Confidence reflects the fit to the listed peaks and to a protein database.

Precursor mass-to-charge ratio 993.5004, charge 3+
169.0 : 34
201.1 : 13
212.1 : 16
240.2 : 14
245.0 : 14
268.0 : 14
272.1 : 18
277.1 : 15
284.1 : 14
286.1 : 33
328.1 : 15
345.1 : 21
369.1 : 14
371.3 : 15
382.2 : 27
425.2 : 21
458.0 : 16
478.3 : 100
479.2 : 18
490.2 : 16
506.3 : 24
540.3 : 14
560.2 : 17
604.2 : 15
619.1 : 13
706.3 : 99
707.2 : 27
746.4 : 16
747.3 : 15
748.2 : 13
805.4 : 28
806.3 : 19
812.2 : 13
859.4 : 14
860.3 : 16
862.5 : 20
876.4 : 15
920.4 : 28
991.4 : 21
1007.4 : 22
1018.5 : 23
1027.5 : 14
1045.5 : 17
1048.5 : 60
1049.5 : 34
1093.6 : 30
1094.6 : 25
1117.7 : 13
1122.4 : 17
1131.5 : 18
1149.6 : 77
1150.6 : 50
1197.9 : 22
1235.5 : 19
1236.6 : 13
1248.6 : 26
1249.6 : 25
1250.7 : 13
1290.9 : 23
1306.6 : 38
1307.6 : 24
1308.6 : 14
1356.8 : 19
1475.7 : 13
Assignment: IMEGPAFNFLDAPAVR[Deamidated]VTGADVPMPYAK (99%)
Mods: citrullination on R16
Theoretical neutral mass: 2977.4718 Da
Matched intensity: 53%
Bond coverage: 14 of 27
Protein: Pyruvate dehydrogenase E1 component subunit beta, mitochondrial (PDHB, P11177)
Species: Homo sapiens
Residues whose order the peaks leave open: I1-M2, E3-F7, L10-D11, P13-R16, P23-M24, P25-K28
Fragment ions: 201.1 is y2-NH3, 245.0 is b2, 478.3 is y4, 479.2 is y4 iso1, 706.3 is y6, 707.2 is y6 iso1, 746.4 is b7, 805.4 is y7, 806.3 is y7 iso1, 860.3 is b8, 920.4 is y8, 991.4 is y9, 1007.4 is b9, 1048.5 is y10, 1049.5 is y10 iso1, 1131.5 is y11-H2O, 1149.6 is y11, 1150.6 is y11 iso1, 1235.5 is b11, 1236.6 is b11 iso1, 1248.6 is y12, 1249.6 is y12 iso1, 1306.6 is b12, 1307.6 is b12 iso1

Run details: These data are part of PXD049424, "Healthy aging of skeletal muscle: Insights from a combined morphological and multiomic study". Species: Homo sapiens. Label-free proteomic profiling of healthy human skeletal muscle biopsies from two groups, to describe molecular differences in muscle under physiological conditions. The proteomes of the two groups were compared as part of a combined morphological, transcriptomic and proteomic study. Sample details: material: skeletal muscle biopsy; clinical group: healthy (no neuromuscular disorder); extract: whole tissue protein lysate, tryptic digest. Proteolytic enzyme: trypsin. Fragmentation was carried out by HCD, with Orbitrap Fusion Lumos as the instrument. MS2 resolution: low (0.5 m/z tolerance).